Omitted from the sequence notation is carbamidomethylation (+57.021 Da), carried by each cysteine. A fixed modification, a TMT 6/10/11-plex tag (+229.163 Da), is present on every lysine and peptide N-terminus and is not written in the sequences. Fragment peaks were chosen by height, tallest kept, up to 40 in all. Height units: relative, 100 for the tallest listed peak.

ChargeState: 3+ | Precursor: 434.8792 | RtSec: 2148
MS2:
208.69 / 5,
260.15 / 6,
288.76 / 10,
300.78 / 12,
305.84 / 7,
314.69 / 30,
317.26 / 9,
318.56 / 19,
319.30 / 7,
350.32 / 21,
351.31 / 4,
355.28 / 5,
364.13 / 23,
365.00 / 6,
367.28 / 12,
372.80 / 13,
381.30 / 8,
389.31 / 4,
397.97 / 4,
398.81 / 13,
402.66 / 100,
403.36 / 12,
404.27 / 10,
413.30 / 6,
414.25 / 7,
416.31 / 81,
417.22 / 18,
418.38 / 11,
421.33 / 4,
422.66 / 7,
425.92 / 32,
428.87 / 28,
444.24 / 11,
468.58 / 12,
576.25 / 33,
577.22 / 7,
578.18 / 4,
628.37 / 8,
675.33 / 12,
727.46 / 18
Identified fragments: y3 at 319.30, y4 at 416.31, y4^2 at 208.69, y5 at 576.25, y5^2 at 288.76, y6 at 675.33, b1 at 367.28, b3 at 628.37, b3^2 at 314.69, b4 at 727.46, b4^2 at 364.13, b5^2 at 444.24, b4-18^2 at 355.28, y4 13C at 417.22, y5 13C at 577.22
Shortlist:
1. HTCVCPSGR (prob. 0.99)
PTMs: only the fixed ones | Molecular formula: C49[13C]4H88N17[15N]O16S2 | Explained intensity: 44% | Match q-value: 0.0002 | Protein match: Protocadherin Fat 1 (FAT1, Q14517) | Taxon: Homo sapiens | Precursor neutral mass: 1301.616 Da | Stretches of unproven order: T2-C3, S7-R9

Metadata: The sample comes from Homo sapiens. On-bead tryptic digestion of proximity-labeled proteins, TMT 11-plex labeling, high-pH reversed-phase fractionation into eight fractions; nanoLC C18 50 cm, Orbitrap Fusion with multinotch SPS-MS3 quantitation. Protein digestion was performed with trypsin. Which instrument and fragmentation? Orbitrap Fusion and CID. The fragment scans are low resolution (about ±0.5 m/z).